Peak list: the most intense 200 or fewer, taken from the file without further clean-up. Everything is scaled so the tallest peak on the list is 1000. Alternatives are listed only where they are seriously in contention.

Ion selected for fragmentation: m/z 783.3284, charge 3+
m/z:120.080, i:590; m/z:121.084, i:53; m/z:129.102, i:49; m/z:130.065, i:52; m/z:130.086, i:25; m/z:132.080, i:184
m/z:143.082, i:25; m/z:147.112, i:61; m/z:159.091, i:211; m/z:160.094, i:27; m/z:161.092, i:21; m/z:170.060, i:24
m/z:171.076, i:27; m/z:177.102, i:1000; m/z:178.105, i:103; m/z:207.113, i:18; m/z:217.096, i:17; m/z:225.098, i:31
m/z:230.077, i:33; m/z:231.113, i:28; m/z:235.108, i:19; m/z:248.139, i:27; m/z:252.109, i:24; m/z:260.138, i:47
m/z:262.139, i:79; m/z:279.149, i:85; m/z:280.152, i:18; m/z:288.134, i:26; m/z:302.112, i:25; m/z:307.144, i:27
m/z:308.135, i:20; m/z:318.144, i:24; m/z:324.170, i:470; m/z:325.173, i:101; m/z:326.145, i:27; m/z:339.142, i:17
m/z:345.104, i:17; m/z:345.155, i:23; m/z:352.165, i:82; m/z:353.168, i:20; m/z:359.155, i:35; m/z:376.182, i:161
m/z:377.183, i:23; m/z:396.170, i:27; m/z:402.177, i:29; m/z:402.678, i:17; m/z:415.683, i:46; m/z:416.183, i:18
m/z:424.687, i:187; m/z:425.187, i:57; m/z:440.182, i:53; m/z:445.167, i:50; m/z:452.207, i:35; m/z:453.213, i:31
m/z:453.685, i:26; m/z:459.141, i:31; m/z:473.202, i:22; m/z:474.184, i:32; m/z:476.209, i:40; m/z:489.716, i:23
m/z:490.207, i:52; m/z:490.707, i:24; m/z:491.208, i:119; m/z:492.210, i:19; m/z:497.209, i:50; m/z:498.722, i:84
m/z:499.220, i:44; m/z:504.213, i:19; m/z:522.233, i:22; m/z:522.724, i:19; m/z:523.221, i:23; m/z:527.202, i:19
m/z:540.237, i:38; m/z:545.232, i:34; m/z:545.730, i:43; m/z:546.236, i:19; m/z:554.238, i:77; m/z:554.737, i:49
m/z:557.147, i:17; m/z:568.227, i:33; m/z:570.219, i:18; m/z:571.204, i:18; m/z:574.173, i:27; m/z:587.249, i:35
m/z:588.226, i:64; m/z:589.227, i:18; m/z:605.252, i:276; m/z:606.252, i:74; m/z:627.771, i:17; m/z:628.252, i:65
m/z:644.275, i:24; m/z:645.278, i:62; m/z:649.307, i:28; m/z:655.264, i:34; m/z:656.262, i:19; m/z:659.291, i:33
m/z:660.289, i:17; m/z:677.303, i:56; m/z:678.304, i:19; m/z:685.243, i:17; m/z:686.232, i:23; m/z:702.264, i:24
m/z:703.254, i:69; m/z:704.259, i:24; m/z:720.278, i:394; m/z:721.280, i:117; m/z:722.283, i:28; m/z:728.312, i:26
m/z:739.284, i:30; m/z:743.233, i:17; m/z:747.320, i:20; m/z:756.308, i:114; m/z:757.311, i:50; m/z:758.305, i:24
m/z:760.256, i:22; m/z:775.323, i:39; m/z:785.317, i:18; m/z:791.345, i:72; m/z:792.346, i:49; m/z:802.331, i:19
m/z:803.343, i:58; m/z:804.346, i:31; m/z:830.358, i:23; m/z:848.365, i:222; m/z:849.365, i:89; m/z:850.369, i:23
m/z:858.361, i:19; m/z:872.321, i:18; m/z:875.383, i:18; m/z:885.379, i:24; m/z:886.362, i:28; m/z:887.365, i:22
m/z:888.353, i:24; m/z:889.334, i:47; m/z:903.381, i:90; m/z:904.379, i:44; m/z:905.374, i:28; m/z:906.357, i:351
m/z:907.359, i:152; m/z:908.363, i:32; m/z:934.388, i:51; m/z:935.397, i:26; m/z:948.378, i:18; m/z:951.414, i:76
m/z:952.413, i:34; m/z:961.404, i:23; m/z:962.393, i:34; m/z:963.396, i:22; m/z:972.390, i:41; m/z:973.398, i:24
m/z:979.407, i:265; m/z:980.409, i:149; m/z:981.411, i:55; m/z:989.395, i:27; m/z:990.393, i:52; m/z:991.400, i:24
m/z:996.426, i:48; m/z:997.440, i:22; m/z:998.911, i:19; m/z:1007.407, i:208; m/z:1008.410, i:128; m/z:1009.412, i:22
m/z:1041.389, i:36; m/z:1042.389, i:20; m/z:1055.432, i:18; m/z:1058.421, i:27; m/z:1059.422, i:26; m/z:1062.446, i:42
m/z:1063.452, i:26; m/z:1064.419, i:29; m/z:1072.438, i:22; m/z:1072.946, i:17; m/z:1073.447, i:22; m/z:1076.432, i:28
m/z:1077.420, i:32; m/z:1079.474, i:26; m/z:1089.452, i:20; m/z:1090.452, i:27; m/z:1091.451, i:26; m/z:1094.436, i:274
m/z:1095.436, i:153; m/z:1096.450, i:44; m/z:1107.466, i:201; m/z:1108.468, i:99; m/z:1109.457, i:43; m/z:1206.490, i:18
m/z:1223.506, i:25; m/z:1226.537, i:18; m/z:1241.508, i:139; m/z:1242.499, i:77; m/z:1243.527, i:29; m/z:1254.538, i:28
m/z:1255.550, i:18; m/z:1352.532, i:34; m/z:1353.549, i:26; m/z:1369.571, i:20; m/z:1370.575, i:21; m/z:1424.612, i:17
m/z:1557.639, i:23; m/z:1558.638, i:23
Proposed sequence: (cam)-FFTSHNGMQFSTWDNDNDK
ID confidence: leaning
Measured neutral mass: 2346.963 Da
Marked peaks: y1 at 147.112, y2 at 262.139, y3 at 376.182, y4 at 491.208, y5 at 605.252, y6 at 720.278, y7 at 906.357, y7^2+ at 453.685, y8 at 1007.407, y9 at 1094.436, y10 at 1241.508, y11 at 1369.571, y16^2+ at 948.378, y17^2+ at 998.911, y18^2+ at 1072.438, b2 at 352.165, b5 at 677.303, b6 at 791.345, b7 at 848.365, b7^2+ at 424.687, b8 at 979.407, b8^2+ at 490.207, b9 at 1107.466, b9^2+ at 554.238, b10 at 1254.538, b10^2+ at 627.771, y1-H2O at 129.102, y1-NH3 at 130.086, y3-NH3 at 359.155, y4-H2O at 473.202, y4-NH3 at 474.184, y5-NH3 at 588.226, y6-H2O at 702.264, y6-NH3 at 703.254, y7-H2O at 888.353, y7-NH3 at 889.334, y7-NH3^2+ at 445.167, y8-H2O at 989.395, y9-H2O at 1076.432, y11-NH3 at 1352.532, b4-H2O at 522.233, b5-H2O at 659.291, b7-H2O at 830.358, b7-H2O^2+ at 415.683, b8-H2O at 961.404, b9-H2O at 1089.452, b9-H2O^2+ at 545.232, b12-H2O at 1424.612, a1 at 177.102, a2 at 324.170, a5 at 649.307, a8 at 951.414, a9 at 1079.474, a10 at 1226.537, int. FS-CO at 207.113, int. FS-H2O at 217.096, int. SH at 225.098, int. DN at 230.077, int. FS at 235.108, int. HN at 252.109, int. TW-CO at 260.138, int. TW at 288.134, int. WD at 302.112, int. TSH-H2O at 308.135, int. TSH at 326.145, int. SHN at 339.142, int. DND at 345.104, F immonium at 120.080, W immonium at 159.091, F immonium iso1 at 121.084, W immonium iso1 at 160.094, a1 iso1 at 178.105, a2 iso1 at 325.173, b2 iso1 at 353.168, y3 iso1 at 377.183, b7-H2O^2+ iso1 at 416.183, b7^2+ iso1 at 425.187, b8^2+ iso1 at 490.707, y4 iso1 at 492.210, b9-H2O^2+ iso1 at 545.730, b9-H2O^2+ iso2 at 546.236, b9^2+ iso1 at 554.737, y5-NH3 iso1 at 589.227, y5 iso1 at 606.252, b5-H2O iso1 at 660.289, b5 iso1 at 678.304, y6-NH3 iso1 at 704.259, y6 iso1 at 721.280, y6 iso2 at 722.283, b6 iso1 at 792.346, b7 iso1 at 849.365, b7 iso2 at 850.369, y7 iso1 at 907.359, y7 iso2 at 908.363, a8 iso1 at 952.413, b8 iso1 at 980.409, b8 iso2 at 981.411, y8 iso1 at 1008.410, y8 iso2 at 1009.412, y18^2+ iso1 at 1072.946, y18^2+ iso2 at 1073.447, b9-H2O iso1 at 1090.452, b9-H2O iso2 at 1091.451, y9 iso1 at 1095.436, b9 iso1 at 1108.468, b10 iso1 at 1255.550, y11 iso1 at 1370.575

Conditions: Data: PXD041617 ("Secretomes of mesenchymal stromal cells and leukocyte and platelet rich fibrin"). The sample comes from Homo sapiens. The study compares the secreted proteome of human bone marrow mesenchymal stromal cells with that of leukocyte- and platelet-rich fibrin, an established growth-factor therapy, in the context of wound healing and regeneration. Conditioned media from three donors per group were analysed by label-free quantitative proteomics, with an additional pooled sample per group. Recorded for this sample: material: L-PRF conditioned medium; extract: conditioned medium, 3 kDa ultrafiltration. The protease used was trypsin. Fragmentation was carried out by HCD, with LTQ Orbitrap Elite as the instrument.